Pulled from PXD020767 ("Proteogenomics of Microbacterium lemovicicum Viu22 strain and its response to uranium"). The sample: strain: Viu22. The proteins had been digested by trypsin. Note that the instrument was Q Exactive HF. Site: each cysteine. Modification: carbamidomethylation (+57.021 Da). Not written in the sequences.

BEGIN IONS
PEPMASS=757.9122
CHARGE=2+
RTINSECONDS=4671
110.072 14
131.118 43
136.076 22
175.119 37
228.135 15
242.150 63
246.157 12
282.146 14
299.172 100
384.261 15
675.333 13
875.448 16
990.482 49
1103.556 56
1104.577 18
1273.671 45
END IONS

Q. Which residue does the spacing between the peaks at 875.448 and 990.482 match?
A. That is a gap of 115.034, so it matches aspartate (D) (residue mass 115.027).

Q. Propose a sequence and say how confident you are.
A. IQGIIDSLNSEVAR
Match confidence: 0.99

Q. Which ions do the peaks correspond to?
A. b3 299.172 | b2 242.150 | y10 1103.556 | y9 990.482 | y12 1273.671 | y1 175.119 | y8 875.448 | internal LN 228.135 | b3-NH3 282.146 | y6 675.333 | y2 246.157

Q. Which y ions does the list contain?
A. y1, y2, y6, y8, y9, y10 and y12.